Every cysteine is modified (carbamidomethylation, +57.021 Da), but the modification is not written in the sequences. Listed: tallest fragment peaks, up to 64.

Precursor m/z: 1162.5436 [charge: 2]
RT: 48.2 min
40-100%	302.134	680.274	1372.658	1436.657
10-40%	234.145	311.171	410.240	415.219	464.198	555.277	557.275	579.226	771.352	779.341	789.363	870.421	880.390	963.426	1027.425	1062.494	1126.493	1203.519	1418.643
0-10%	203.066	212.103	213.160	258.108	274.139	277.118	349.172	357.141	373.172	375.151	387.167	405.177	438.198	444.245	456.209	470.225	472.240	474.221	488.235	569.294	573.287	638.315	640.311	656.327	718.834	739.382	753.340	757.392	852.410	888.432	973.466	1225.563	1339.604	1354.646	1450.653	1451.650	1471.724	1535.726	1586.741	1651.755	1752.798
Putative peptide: SDVLGTTDVPNVVM[+15.9949]TVTDDDSK - confident, 99%
PTMs: oxidation on M14
Explained intensity: 78%
Backbone bonds with an ion: 18 of 21
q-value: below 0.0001
Observed mass: 2323.073 Da
Stretches of unproven order: S1-D2, T7-D8, S21-K22
Fragment matches:
b2 203.066
int. PN 212.103
int. VL 213.160
y2 234.145
a3 274.139
b3 302.134
int. VPN 311.171
y3 349.172
int. GTTD 375.151
int. VPNV 410.240
b4 415.219
a5 444.245
y4 464.198
b5 472.240
b6-H2O 555.277
int. PNVVM[+15.9949] 557.275
b6 573.287
y5 579.226
b7-H2O 656.327
y6 680.274
y13(2+) 718.834
b8-H2O 771.352
y7 779.341
b8 789.363
b9-H2O 870.421
y8 880.390
b9 888.432
y9-CH4SO 963.426
y9 1027.425
y10-CH4SO 1062.494
y10 1126.493
y11 1225.563
y12 1339.604
y13-CH4SO 1372.658
y13-H2O 1418.643
y13 1436.657
y14-CH4SO 1471.724
y14 1535.726

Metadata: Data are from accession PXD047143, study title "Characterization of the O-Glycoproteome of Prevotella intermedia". Sample from Prevotella intermedia ATCC 25611 = DSM 20706. Sample conditions: strain: ATCC 25611. Digested with trypsin. The instrument used was Orbitrap Fusion Lumos.